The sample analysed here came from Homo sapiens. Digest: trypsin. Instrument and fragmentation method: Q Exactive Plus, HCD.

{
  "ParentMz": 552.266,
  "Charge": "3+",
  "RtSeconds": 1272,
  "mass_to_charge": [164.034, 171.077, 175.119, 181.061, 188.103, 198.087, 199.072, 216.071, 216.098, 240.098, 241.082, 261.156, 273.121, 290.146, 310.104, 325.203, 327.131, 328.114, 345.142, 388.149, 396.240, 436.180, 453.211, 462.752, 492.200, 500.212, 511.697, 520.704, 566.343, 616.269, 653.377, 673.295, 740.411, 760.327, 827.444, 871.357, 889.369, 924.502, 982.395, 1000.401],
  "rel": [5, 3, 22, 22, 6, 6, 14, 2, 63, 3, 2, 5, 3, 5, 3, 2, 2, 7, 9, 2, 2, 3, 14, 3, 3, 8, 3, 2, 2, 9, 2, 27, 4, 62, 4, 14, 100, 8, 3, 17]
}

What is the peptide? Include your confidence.
TNGDSQQPSSSGLASSK(+4) 99%

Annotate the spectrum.
y3+	325.20
y4+	396.24
y6+	566.34
y7+	653.38
y8+	740.41
y9+	827.44
y10+	924.50
y10++	462.75
b2+	216.10
b3+	273.12
b4+	388.15
b2-H2O+	198.09
b2-NH3+	199.07
a2+	188.10

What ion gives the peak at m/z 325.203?
For m/z 325.203, the assignment is y3+: the last 3 residues (SSK), charge 1+.

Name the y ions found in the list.
y3, y4, y6, y7, y8, y9 and y10.